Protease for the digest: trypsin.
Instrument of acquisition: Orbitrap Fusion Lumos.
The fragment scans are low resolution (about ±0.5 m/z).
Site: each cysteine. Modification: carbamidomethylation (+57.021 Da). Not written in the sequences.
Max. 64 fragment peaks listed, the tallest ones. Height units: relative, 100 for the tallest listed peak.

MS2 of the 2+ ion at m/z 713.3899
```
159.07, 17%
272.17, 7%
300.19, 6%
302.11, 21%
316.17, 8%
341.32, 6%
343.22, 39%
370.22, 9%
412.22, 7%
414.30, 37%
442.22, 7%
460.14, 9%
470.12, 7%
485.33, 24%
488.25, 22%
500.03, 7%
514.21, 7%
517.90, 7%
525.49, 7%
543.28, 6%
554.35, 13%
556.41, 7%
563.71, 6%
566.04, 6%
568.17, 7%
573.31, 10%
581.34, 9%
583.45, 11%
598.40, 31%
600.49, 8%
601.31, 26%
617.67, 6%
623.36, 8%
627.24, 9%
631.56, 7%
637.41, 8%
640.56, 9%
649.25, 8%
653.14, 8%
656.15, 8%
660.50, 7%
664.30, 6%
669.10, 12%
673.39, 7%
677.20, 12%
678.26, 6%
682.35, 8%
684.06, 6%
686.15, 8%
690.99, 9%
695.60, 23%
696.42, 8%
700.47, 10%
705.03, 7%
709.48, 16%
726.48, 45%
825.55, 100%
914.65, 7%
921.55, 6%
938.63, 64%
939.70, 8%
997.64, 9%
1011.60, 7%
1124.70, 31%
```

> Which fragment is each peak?
159.07 is immonium W | 302.11 is b3 | 343.22 is y3 | 414.30 is y4 | 460.14 is a4 | 485.33 is y5 | 488.25 is b4 | 573.31 is a5 | 581.34 is y6-NH3 | 598.40 is y6 | 601.31 is b5 | 627.24 is y11++ | 656.15 is y12++ | 682.35 is b6-H2O | 700.47 is b6 | 709.48 is y7-NH3 | 726.48 is y7 | 825.55 is y8 | 921.55 is y9-NH3 | 938.63 is y9 | 939.70 is y9 isotope | 1124.70 is y10

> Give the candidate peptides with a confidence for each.
1. DGEWLVQIAAPVK: near certain

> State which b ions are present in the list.
b3, b4, b5 and b6.